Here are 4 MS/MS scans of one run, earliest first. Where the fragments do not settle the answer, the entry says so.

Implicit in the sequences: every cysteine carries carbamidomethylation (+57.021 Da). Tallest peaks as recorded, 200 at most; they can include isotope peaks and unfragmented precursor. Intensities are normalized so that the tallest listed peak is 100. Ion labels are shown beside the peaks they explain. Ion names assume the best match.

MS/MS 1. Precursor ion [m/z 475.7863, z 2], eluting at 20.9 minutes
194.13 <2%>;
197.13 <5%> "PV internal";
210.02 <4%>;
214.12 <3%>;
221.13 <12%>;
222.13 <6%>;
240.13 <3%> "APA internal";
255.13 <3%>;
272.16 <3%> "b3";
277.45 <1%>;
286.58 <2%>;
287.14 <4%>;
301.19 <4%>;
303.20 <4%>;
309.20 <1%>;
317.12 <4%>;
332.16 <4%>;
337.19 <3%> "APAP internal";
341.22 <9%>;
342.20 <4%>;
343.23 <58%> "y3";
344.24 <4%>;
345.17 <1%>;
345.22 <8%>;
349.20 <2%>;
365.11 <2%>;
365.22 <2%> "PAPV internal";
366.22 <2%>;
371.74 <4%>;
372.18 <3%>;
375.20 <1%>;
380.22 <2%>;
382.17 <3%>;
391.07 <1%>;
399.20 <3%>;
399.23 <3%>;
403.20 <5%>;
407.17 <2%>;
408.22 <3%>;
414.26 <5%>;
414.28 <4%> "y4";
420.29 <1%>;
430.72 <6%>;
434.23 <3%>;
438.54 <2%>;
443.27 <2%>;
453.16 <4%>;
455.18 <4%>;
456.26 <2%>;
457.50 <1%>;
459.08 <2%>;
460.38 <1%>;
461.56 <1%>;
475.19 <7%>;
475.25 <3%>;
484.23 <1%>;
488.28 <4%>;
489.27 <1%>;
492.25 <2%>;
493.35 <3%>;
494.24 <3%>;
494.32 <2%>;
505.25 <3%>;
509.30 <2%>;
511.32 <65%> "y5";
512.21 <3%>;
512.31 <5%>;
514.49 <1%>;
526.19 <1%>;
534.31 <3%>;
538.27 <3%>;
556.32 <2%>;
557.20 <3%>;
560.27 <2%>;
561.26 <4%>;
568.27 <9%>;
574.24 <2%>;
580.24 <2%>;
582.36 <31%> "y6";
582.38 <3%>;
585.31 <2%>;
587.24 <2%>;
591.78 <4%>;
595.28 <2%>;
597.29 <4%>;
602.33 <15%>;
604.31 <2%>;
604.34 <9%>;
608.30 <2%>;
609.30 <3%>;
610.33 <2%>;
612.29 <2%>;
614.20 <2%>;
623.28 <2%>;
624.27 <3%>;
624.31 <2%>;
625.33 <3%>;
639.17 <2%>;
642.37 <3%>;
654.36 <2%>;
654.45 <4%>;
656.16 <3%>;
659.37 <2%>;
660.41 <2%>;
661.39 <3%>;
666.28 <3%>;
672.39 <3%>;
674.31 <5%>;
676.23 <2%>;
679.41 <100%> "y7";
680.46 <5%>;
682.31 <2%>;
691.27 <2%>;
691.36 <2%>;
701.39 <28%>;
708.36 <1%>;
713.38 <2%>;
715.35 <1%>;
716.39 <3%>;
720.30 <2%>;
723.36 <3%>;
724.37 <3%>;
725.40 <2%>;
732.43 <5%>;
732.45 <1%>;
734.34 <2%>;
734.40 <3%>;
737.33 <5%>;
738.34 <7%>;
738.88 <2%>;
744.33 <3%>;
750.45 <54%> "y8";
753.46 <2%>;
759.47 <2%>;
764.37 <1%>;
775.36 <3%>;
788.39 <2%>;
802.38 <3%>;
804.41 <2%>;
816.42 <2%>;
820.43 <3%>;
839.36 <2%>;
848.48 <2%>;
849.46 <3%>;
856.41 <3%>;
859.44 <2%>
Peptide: TVAPAPAPVK
Posterior probability: 0.99

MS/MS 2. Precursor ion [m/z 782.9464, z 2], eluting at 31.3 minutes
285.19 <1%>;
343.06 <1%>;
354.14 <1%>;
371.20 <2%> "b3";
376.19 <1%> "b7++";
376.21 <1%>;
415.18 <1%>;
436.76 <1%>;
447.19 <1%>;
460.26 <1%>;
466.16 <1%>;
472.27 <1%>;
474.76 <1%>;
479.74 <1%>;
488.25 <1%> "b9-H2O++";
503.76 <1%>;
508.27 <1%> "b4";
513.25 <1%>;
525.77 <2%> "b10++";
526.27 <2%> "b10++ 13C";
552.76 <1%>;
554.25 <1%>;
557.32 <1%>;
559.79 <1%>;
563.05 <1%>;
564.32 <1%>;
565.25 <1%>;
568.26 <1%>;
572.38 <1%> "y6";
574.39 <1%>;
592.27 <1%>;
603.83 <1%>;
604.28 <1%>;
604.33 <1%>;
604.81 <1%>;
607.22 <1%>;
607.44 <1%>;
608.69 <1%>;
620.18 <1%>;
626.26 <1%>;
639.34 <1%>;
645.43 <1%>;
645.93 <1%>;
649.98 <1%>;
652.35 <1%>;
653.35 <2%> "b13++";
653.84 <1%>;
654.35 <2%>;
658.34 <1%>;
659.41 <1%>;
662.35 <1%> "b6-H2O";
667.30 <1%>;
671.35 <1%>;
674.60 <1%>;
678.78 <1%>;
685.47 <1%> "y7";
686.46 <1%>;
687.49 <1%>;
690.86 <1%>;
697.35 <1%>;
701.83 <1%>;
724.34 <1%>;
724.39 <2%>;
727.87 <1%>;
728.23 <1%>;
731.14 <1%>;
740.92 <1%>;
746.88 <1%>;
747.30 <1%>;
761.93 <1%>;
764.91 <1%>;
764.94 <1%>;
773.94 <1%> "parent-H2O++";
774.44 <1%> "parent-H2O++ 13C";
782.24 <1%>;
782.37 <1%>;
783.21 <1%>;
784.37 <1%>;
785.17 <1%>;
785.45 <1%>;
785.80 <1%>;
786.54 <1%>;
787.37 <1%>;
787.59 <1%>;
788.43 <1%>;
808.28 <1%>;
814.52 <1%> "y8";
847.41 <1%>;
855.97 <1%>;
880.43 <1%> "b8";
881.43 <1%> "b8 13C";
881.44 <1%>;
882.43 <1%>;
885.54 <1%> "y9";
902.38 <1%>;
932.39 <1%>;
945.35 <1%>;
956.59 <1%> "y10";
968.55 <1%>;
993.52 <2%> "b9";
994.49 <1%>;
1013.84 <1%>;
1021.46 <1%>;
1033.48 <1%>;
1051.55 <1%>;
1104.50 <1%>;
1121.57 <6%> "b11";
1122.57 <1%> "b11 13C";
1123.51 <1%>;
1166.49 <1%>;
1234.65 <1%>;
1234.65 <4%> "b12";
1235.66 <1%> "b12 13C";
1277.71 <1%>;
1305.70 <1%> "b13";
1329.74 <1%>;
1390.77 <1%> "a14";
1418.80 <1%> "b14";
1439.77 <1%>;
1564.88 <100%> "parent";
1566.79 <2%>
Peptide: VRDHTAAELGALALK
Posterior probability: 0.90

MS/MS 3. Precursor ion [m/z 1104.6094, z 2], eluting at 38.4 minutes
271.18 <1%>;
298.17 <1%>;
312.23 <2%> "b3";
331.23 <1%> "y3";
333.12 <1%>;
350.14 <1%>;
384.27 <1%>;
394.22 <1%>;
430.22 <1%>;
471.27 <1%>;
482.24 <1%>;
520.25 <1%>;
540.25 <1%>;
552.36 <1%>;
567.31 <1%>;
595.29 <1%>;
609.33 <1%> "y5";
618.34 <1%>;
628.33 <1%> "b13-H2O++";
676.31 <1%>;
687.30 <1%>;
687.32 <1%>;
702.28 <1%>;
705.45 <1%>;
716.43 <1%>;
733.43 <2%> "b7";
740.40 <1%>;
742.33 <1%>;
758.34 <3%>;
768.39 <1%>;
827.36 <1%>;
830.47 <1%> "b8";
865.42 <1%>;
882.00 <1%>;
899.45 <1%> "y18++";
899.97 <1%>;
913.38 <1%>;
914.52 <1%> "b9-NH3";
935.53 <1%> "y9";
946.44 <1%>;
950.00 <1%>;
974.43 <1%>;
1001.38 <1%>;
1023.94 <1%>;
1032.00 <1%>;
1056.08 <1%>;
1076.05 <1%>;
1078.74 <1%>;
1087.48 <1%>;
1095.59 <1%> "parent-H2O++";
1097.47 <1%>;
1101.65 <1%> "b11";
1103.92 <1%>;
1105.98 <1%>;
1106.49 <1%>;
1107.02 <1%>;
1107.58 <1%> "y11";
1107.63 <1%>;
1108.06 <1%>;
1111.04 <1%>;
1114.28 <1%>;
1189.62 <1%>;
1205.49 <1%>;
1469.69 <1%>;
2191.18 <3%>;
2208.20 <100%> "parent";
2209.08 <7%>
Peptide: VVIVANHPTGIGDGVAVYDALK
Posterior probability: 0.60
Also possible: other (prob. 0.40)

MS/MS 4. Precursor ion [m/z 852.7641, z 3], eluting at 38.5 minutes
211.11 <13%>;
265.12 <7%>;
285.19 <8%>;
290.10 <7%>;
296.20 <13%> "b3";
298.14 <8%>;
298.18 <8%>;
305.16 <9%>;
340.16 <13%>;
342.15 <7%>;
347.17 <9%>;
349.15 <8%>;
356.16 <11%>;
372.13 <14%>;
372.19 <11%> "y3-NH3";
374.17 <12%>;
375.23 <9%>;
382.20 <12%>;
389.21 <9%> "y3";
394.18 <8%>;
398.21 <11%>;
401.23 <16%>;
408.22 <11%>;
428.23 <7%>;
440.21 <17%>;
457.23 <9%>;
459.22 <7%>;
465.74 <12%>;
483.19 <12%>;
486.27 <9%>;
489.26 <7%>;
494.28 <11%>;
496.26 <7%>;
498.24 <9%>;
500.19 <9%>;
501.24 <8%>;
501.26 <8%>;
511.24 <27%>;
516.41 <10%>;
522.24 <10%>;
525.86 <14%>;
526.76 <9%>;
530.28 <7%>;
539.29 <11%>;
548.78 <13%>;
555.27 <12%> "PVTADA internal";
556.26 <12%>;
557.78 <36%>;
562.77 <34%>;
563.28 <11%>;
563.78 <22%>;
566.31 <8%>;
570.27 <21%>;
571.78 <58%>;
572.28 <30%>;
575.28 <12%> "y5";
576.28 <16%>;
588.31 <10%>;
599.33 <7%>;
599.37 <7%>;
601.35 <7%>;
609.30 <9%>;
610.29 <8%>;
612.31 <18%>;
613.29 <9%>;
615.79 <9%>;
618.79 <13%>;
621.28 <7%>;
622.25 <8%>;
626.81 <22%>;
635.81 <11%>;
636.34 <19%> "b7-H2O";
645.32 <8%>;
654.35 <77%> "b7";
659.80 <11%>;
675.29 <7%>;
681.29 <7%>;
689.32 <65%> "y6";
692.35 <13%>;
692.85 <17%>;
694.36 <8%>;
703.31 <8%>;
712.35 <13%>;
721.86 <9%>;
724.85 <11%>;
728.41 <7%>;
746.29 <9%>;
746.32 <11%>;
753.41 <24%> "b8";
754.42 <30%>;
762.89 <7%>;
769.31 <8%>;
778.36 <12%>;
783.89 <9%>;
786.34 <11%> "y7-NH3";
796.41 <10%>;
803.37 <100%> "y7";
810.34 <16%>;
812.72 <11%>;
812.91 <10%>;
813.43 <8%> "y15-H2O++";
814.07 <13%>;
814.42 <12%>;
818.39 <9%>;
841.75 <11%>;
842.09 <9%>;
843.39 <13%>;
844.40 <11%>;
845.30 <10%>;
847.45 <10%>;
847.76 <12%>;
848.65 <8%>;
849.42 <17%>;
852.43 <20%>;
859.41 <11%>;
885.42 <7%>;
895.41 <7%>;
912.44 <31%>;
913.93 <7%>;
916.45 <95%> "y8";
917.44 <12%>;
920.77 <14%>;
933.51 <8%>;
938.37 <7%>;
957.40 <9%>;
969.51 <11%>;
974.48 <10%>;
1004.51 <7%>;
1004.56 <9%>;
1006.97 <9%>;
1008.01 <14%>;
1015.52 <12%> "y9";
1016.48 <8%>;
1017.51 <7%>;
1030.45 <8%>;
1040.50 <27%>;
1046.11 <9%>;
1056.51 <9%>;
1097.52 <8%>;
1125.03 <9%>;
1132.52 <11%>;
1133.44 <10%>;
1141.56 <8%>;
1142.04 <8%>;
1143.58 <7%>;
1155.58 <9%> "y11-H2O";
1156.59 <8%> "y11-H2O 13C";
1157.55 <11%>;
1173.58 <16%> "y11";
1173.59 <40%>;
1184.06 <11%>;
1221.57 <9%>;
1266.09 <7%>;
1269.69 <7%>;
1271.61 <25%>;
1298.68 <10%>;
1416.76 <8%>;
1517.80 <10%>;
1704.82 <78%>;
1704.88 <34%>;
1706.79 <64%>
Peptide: VPVTADAVCQTQLGTVINNADDVR
Posterior probability: 0.90

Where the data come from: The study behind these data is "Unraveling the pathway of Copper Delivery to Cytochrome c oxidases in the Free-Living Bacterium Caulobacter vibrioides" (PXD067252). The sample was taken from Caulobacter vibrioides NA1000. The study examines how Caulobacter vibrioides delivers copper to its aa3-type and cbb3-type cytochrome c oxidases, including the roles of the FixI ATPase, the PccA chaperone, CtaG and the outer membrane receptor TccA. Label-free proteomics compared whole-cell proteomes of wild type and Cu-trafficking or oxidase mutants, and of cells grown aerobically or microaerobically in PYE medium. Sample conditions: strain: NA1000; material: whole cells. Enzymatic digestion was performed using trypsin. Instrument for these spectra: timsTOF Pro.